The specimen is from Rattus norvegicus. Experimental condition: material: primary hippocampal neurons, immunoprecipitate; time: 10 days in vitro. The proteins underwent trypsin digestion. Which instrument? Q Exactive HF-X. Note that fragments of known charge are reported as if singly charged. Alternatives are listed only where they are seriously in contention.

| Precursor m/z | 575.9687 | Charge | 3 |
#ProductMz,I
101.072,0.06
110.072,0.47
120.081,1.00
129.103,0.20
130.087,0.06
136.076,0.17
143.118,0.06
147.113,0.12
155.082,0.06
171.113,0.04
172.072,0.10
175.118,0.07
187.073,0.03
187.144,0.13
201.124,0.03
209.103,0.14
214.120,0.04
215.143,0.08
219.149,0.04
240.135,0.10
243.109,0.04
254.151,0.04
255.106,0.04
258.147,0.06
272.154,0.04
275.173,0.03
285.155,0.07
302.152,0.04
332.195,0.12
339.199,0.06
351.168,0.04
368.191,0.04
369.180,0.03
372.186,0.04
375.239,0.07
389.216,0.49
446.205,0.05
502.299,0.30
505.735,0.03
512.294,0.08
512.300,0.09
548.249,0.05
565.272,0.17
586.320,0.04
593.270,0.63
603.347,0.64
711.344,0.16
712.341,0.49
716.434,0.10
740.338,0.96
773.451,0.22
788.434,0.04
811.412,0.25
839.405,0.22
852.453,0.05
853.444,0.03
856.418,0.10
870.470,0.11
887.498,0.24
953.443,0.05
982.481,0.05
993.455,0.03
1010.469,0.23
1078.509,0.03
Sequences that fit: {"DRSSFFVNGLTLGGQK": "99%"}
Mods: none
Elemental formula: C76H120N22O24
Theoretical neutral mass: 1724.8846 Da
Mass error: -0.2 ppm
Matched intensity: 76%
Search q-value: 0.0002
Protein's organism: Rattus norvegicus
Measured neutral mass: 1724.884 Da
Order taken from the database: D1-S4
Marked peaks: immonium Q at 101.072 | immonium F at 120.081 | y1-H2O+ at 129.103 | y1-NH3+ at 130.087 | int. GL-CO at 143.118 | y1+ at 147.113 | int. GL at 171.113 | int. NG at 172.072 | int. VN at 214.120 | int. GGQ at 243.109 | b2-NH3+ at 255.106 | y2-NH3+ at 258.147 | y2+ at 275.173 | int. NGL at 285.155 | y3+ at 332.195 | y4-NH3+ at 372.186 | y4+ at 389.216 | b4+ at 446.205 | y5+ at 502.299 | b9++ at 505.735 | a5+ at 565.272 | y6-NH3+ at 586.320 | b5+ at 593.270 | y6+ at 603.347 | a6+ at 712.341 | y7+ at 716.434 | b6+ at 740.338 | y8+ at 773.451 | a7+ at 811.412 | b7+ at 839.405 | y9-NH3+ at 870.470 | y9+ at 887.498 | b8+ at 953.443 | a9+ at 982.481 | b9-NH3+ at 993.455 | b9+ at 1010.469